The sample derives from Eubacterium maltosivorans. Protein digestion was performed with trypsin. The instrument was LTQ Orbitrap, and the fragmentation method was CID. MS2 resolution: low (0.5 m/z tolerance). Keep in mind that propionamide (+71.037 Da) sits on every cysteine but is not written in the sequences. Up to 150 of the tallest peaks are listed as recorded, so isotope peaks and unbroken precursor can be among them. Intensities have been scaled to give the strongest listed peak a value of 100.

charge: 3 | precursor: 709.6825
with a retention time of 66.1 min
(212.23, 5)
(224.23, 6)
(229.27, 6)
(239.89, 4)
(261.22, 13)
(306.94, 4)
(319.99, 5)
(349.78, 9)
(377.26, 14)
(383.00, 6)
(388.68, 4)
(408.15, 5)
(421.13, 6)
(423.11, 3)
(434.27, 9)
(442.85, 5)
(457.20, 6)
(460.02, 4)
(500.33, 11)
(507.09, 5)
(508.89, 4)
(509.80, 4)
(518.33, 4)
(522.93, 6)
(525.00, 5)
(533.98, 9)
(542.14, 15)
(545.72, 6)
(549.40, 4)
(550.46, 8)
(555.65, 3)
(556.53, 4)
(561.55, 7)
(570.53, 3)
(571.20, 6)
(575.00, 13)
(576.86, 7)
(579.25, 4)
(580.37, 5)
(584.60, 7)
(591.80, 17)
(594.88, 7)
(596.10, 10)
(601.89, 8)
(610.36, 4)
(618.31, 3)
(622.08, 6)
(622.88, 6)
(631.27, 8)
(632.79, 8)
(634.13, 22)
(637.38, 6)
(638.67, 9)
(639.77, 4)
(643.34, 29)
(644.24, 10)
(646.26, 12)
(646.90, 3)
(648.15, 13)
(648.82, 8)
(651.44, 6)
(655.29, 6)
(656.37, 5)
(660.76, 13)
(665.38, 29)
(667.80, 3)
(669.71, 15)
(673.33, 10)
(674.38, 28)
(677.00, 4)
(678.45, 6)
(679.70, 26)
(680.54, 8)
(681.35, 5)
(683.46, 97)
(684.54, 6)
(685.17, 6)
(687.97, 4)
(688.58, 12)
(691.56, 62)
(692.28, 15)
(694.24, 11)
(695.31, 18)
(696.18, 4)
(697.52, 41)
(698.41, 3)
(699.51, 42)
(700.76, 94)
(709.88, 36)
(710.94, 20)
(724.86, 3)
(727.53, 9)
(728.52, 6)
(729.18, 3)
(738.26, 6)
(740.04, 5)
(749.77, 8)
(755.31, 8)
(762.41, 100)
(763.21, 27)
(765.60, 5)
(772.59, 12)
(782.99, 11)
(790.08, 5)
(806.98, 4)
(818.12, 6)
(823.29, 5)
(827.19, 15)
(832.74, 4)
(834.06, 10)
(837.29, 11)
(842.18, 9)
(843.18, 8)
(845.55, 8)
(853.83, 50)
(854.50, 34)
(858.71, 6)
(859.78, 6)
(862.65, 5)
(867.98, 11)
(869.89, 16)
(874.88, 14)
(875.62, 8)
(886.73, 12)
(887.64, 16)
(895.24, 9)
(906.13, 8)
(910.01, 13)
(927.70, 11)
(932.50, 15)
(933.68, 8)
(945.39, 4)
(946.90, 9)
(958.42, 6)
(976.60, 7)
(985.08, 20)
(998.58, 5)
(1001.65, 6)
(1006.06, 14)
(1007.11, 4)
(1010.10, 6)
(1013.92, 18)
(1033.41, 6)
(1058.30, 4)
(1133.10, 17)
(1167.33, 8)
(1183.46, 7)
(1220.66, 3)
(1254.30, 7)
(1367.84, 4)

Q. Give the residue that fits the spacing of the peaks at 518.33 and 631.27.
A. Between the peaks lies a gap of 112.94, matching leucine or isoleucine (L/I), for which the residue mass is 113.08.

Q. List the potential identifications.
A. TGDM(+15.99)PLVLHGGTGIPDEM(+15.99)VR (confidence 99%)

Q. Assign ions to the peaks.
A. {"518.33": "b5", "550.46": "y4", "631.27": "b6", "665.38": "y5", "674.38": "b14-H2O++", "683.46": "b14++", "699.51": "y13++", "762.41": "y6", "853.83": "b17++ or y16++", "875.62": "y7", "927.70": "y17++ or b18++", "932.50": "y8", "933.68": "y8 13C", "985.08": "y18++", "1013.92": "y19++", "1033.41": "y9"}

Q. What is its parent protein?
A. Fructose-1,6-bisphosphate aldolase, class II (fba, A0A4P9CD99), residues 199 to 218.

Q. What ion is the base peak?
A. Identity of m/z 762.41: y6 - the last 6 residues (PDEMVR), charge 1+.